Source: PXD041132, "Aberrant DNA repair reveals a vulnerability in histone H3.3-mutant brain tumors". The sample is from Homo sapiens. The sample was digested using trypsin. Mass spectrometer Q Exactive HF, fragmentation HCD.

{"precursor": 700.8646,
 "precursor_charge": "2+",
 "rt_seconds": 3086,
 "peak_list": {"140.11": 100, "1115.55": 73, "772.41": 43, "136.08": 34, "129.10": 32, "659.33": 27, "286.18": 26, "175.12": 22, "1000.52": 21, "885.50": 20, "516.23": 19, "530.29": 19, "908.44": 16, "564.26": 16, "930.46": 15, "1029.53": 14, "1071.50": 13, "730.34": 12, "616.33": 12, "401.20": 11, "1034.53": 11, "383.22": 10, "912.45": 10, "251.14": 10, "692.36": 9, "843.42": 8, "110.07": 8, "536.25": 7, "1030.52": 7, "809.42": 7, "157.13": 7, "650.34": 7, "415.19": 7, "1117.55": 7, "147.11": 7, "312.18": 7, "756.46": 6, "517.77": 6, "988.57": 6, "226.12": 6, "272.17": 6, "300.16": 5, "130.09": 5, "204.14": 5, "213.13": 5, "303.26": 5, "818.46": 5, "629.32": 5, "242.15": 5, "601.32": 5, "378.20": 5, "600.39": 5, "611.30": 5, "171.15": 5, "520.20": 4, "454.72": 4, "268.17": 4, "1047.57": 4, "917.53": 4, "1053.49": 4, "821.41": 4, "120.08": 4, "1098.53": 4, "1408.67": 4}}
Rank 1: TK(+56.03)DDIIEFAHR, probable, 90%
Modified residues: propionylation on K2
Calculated monoisotopic mass: 1399.7096 Da
Mass error: +3.6 ppm
Cleavages seen: 10 of 10
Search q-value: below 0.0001
Taxon: Homo sapiens
Neutral mass: 1399.715 Da
Fragment assignments: 110.07: imm H; 120.08: imm F; 175.12: y1; 268.17: b2-H2O; 286.18: b2; 300.16: internal K(+56.03)D; 312.18: y2; 378.20: y6-NH3²⁺; 383.22: y3; 401.20: b3; 415.19: internal K(+56.03)DD; 516.23: b4; 530.29: y4; 601.32: a5; 611.30: b5-H2O; 629.32: b5; 650.34: y10²⁺; 659.33: y5; 772.41: y6; 885.50: y7; 1000.52: y8; 1098.53: y9-NH3; 1115.55: y9